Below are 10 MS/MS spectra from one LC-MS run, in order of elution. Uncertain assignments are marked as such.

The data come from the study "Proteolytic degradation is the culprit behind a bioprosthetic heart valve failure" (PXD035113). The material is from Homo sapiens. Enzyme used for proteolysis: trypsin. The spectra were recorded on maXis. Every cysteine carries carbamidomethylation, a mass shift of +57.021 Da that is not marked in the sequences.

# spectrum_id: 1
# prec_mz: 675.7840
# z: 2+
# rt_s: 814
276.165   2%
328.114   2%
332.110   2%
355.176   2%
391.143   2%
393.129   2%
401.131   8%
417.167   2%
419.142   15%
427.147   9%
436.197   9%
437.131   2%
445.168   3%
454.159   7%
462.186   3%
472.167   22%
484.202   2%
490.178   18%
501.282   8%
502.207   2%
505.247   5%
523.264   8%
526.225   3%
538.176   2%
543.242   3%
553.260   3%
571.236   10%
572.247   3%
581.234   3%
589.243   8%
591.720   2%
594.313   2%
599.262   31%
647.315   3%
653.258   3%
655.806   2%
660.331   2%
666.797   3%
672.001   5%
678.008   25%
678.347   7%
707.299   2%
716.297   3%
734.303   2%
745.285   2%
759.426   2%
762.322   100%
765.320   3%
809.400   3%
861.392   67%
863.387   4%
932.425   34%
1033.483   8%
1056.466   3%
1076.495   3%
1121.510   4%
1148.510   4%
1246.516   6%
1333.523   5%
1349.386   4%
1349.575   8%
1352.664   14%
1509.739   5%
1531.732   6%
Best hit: AEDTATYYCTR (almost certain)
Monoisotopic mass: 1349.5558 Da
Mass error: -1.7 ppm
Cleavages seen: 6 of 10
Fragment matches: y5 = 762.32 | y4 = 599.26 | b6-H2O = 571.24 | y3 = 436.20 | b6 = 589.24 | y6 = 863.39 | b4 = 417.17 | b7-H2O = 734.30 | y2 = 276.17 | y5-NH3 = 745.29

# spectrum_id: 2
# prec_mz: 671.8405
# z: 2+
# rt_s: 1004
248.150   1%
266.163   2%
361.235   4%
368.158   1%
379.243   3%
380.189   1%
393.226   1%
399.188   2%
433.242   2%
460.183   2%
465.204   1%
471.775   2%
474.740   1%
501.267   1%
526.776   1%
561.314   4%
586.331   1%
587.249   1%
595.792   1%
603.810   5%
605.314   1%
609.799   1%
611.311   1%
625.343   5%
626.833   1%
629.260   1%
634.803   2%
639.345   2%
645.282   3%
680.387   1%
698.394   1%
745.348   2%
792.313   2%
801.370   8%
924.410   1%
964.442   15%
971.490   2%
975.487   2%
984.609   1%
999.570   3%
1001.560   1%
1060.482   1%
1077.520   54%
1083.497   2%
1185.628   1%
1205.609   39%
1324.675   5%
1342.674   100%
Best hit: HKLYGVYCFR (almost certain)
Monoisotopic mass: 1341.6652 Da
Mass error: +0.9 ppm
Cleavages seen: 5 of 9
Protein's organism: Homo sapiens
Fragment matches: precursor = 1342.67 | y8 = 1077.52 | y9 = 1205.61 | y7 = 964.44 | y6 = 801.37 | b3-H2O = 361.24 | y4 = 645.28 | b3 = 379.24 | b2 = 266.16 | internal LYGV = 433.24 | b6 = 698.39 | b6-H2O = 680.39 | b2-H2O = 248.15 | y8-NH3 = 1060.48

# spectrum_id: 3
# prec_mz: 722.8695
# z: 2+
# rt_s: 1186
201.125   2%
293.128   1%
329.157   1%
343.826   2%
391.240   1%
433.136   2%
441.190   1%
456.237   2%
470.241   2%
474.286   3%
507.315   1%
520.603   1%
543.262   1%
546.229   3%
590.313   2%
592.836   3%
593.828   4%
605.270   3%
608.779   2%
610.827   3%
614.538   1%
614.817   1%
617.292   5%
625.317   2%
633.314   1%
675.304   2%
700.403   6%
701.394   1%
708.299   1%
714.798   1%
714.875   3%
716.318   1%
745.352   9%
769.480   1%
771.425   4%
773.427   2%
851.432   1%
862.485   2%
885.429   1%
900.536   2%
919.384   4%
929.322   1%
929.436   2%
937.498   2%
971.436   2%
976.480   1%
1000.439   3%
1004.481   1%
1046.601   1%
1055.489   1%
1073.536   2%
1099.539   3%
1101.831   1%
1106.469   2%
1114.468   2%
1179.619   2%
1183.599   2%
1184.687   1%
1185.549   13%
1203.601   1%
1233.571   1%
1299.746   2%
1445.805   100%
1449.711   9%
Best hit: MEGDLKAPEVDIK (almost certain)
Monoisotopic mass: 1443.7279 Da
Mass error: -2.4 ppm
Cleavages seen: 7 of 12
Protein's organism: Homo sapiens
Fragment matches: b11 = 1185.55 | b7 = 745.35 | y7 = 771.43 | b5 = 546.23 | y4 = 474.29 | y11++ = 592.84 | b4 = 433.14 | b9 = 971.44

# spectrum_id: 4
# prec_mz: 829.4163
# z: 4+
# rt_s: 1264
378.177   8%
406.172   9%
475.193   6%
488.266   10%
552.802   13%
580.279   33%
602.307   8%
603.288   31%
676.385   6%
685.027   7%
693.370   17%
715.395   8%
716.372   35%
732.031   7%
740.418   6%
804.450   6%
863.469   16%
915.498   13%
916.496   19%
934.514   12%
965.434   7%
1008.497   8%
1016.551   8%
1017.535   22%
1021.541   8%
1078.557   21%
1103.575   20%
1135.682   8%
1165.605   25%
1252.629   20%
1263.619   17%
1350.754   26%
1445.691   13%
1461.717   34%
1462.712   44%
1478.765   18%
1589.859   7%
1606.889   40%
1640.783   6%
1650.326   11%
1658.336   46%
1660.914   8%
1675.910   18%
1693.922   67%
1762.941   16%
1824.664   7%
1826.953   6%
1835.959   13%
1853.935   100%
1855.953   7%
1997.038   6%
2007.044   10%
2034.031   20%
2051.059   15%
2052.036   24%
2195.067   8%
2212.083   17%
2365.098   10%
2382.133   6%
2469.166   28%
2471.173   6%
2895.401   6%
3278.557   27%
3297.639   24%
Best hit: KGHVLFRPTVSQQQSCPTCSTSLLNGHFK (highly likely)
Monoisotopic mass: 3313.6448 Da
Mass error: -2.6 ppm
Cleavages seen: 12 of 28
Protein's organism: Homo sapiens
Fragment matches: b16 = 1853.94 | b15 = 1693.92 | y13 isotope = 1462.71 | b14 = 1606.89 | y13 = 1461.72 | b22-H2O = 2469.17 | b12 = 1350.75 | b18 = 2052.04 | b18-H2O++ = 1017.54 | b18-H2O = 2034.03 | y10 = 1103.58 | b15-H2O = 1675.91 | y11 = 1263.62 | b19 = 2212.08 | b16-H2O = 1835.96 | y8 = 915.50 | y4 = 488.27 | y6 = 715.40 | y9 = 1016.55 | y5 = 602.31 | b19-NH3 = 2195.07 | b10 = 1135.68 | b14-NH3 = 1589.86 | b21-H2O = 2382.13

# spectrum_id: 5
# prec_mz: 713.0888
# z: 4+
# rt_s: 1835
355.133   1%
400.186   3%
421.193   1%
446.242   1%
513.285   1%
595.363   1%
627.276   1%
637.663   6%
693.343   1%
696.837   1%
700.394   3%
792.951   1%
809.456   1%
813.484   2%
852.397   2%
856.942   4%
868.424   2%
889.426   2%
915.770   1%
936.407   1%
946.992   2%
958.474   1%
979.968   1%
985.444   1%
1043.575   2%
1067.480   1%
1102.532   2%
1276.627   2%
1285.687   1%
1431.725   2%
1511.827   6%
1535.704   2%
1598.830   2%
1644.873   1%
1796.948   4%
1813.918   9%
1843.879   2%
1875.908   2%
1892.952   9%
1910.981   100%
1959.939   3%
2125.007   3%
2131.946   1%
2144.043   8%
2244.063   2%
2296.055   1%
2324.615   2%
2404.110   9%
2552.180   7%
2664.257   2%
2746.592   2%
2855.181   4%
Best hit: NALFCLESAWKTAQEGDHGSHVYTK (about even)
Fragment matches: y21 = 2404.11 | y23 = 2664.26 | y20 = 2244.06 | y16 = 1843.88 | b4 = 446.24
Probably co-isolated: DIPTNSPELEETLTHTITK/3 at m/z 713.70, with y7 = 813.48 | y9 = 1043.58 | y14 = 1598.83 | y16 = 1813.92 | y17 = 1910.98

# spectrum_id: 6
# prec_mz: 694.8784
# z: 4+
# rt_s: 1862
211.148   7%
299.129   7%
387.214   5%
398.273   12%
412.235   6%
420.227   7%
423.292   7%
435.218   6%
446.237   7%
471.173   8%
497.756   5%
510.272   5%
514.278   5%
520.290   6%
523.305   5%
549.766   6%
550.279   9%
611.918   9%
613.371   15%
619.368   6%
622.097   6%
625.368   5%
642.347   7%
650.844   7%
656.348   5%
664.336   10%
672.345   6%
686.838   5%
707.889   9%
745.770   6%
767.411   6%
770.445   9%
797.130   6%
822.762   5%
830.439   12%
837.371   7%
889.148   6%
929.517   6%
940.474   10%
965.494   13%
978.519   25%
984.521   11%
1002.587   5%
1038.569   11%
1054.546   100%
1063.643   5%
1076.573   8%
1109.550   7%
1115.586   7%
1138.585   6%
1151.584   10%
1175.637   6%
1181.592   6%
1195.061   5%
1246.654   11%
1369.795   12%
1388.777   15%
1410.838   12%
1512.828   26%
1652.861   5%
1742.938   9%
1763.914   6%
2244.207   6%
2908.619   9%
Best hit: IEEIRLEGNPIVLGKHPNSFICLK (highly likely)
Monoisotopic mass: 2775.5106 Da
Mass error: -9.4 ppm
Cleavages seen: 9 of 23
Protein's organism: Homo sapiens
Fragment matches: b9 = 1054.55 | y13 = 1512.83 | y8 = 978.52 | internal VLGK = 398.27 | b10 = 1151.58 | y9 = 1115.59 | y11++ = 650.84 | y3 = 420.23 | b20 = 2244.21 | y9-NH3++ = 549.77 | y6 = 767.41

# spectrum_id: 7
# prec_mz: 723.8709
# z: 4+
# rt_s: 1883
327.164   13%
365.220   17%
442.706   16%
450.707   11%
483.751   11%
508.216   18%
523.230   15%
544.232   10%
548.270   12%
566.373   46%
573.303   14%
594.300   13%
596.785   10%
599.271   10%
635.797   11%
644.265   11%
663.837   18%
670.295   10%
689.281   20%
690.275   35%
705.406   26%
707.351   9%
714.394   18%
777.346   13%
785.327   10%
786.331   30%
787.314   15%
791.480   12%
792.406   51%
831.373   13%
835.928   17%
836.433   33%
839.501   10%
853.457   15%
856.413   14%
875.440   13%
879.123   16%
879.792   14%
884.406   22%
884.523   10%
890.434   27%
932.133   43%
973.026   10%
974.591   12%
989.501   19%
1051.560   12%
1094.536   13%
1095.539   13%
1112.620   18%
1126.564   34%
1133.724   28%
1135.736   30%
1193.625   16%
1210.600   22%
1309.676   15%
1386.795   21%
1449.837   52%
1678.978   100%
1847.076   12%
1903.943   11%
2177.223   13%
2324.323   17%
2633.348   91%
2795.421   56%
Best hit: VCGNERPAPIQSIGSSLHVLFHSDGSK (highly likely)
Monoisotopic mass: 2891.4348 Da
Mass error: +6.8 ppm
Cleavages seen: 11 of 26
Protein's organism: Homo sapiens
Fragment matches: y25 = 2633.35 | y15++ = 792.41 | y10 = 1126.56 | y16++ isotope = 836.43 | y8 = 890.43 | b8 = 884.41 | y9 = 989.50 | y12++ = 663.84 | y16++ = 835.93 | b8++ = 442.71 | y12-NH3 = 1309.68 | b17-NH3++ = 875.44 | b10 isotope = 1095.54 | y7 = 777.35 | b10 = 1094.54 | b18 = 1903.94 | y13++ = 707.35

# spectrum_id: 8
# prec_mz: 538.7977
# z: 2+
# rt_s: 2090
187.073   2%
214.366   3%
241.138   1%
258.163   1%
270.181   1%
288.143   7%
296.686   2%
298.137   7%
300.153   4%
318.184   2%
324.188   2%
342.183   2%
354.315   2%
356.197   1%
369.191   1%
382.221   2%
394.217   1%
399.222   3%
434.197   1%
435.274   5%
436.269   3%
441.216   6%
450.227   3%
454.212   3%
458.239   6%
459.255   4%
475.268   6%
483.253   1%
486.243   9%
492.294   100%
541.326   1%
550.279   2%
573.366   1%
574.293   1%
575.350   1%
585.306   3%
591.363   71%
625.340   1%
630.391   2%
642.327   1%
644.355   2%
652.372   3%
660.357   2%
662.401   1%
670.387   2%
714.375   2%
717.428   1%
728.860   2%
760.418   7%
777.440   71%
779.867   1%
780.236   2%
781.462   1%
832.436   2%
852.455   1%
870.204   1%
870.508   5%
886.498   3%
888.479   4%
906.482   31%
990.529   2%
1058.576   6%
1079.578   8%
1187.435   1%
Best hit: GLEWVGFIR (almost certain)
Monoisotopic mass: 1075.5815 Da
Mass error: -0.6 ppm
Cleavages seen: 5 of 8
Protein's organism: Homo sapiens
Fragment matches: y4 = 492.29 | y5 = 591.36 | y6 = 777.44 | y7 = 906.48 | b4 = 486.24 | y6-NH3 = 760.42 | a4 = 458.24 | y4-NH3 = 475.27 | y3 = 435.27 | b3 = 300.15 | y7-H2O = 888.48 | b5 = 585.31 | internal GFI = 318.18 | b6 = 642.33

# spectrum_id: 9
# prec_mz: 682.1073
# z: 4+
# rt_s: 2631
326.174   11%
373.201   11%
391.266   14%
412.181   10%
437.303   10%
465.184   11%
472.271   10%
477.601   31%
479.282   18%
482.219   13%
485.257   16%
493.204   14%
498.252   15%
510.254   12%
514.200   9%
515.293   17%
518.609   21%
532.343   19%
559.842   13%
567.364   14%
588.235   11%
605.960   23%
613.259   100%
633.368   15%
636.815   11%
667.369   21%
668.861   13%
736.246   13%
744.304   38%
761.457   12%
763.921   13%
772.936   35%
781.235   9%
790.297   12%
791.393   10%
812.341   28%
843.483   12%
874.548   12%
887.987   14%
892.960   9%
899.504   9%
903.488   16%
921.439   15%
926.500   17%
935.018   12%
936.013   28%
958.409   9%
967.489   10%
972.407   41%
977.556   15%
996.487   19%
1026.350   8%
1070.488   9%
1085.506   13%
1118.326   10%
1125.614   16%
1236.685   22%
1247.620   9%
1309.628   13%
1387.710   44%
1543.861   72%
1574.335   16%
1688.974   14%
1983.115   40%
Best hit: YLRLDGNYLKPPIPLDLMMCFR (almost certain)
Monoisotopic mass: 2724.3954 Da
Mass error: +1.7 ppm
Cleavages seen: 11 of 21
Protein's organism: Homo sapiens
Fragment matches: y4 = 613.26 | b13 = 1543.86 | y7 = 972.41 | y5 = 744.30 | b12+++ = 477.60 | b10 = 1236.69 | b11++ = 667.37 | b13+++ = 515.29 | b16-NH3++ = 926.50 | b8++ = 498.25 | y8 = 1085.51 | y3 = 482.22 | b13-NH3++ = 763.92 | b16++ = 935.02 | internal PLD = 326.17

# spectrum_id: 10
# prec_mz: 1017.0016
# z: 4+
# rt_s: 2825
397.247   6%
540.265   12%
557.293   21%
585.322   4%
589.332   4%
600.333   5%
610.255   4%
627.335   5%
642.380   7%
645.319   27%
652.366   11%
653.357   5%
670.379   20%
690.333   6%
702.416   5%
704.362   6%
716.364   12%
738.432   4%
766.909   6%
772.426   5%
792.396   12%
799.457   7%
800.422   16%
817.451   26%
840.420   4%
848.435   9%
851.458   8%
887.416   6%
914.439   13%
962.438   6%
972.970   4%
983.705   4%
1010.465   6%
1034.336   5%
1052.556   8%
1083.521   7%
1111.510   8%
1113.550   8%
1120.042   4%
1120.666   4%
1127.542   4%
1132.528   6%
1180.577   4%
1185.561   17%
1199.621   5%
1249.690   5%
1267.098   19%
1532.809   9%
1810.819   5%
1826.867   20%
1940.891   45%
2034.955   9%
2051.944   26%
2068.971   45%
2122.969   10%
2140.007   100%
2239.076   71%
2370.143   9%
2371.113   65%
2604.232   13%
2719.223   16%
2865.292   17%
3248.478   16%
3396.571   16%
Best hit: IDTINLFPATLFDAYMVAQNPGEWMLSCQNLNHLK (highly likely)
Monoisotopic mass: 4063.9635 Da
Mass error: +3.4 ppm
Cleavages seen: 14 of 34
Protein's organism: Homo sapiens
Fragment matches: y18 = 2140.01 | b20 = 2239.08 | y16 = 1940.89 | y17 = 2068.97 | y17-NH3 = 2051.94 | b7 = 817.45 | b5 = 557.29 | b16 = 1826.87 | b6 = 670.38 | y21++ = 1267.10 | y20++ = 1185.56 | y28 = 3248.48 | b7-NH3 = 800.42 | y23 = 2719.22 | y22 = 2604.23 | b5-NH3 = 540.27 | b6-H2O = 652.37 | y18-NH3 = 2122.97 | y20 = 2370.14 | b14 = 1532.81 | y19-NH3++ = 1111.51 | y9 = 1113.55 | a6 = 642.38 | y28+++ = 1083.52 | y16-NH3++ = 962.44 | y17+++ = 690.33 | y29+++ = 1132.53 | b6-NH3 = 653.36 | y19++ = 1120.04 | y6 = 738.43